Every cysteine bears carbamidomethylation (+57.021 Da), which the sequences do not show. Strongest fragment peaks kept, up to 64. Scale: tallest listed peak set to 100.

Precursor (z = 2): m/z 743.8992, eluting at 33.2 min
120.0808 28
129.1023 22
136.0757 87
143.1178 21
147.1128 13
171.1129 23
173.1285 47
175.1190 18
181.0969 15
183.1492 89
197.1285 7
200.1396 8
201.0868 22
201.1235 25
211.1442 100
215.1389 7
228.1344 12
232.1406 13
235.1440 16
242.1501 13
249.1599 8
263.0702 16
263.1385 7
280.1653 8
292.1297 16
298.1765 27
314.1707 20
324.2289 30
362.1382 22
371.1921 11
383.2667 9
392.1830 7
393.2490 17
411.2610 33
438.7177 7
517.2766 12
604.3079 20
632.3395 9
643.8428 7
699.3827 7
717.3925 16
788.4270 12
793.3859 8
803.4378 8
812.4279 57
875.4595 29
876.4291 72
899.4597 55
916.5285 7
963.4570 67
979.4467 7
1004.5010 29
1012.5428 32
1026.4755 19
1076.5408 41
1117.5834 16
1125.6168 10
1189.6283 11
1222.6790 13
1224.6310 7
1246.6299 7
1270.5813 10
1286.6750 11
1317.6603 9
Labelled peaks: y1 175.12; y2 232.14; y6 632.34; y8 876.43; y8++ 438.72; y9 963.46; y10 1076.54; y11 1189.63; y12 1286.68; y12++ 643.84; b2 201.12; b3 298.18; b4 411.26; y8-CH4SO 812.43; y9-CH4SO 899.46; y10-CH4SO 1012.54; y12-CH4SO 1222.68; b3-H2O 280.17; b4-H2O 393.25; a2 173.13; a4 383.27; internal IAG 242.15; internal EIA 314.17; internal LPL 324.23; internal EIAG 371.19
Possible identities:
1. SLPLLSPM(ox)SEIAGR (confidence 99%)
Modifications: oxidation on M8; Monoisotopic mass: 1485.7861 Da; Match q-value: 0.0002

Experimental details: The protease used was trypsin. Spectra from Q Exactive HF, fragmentation method HCD.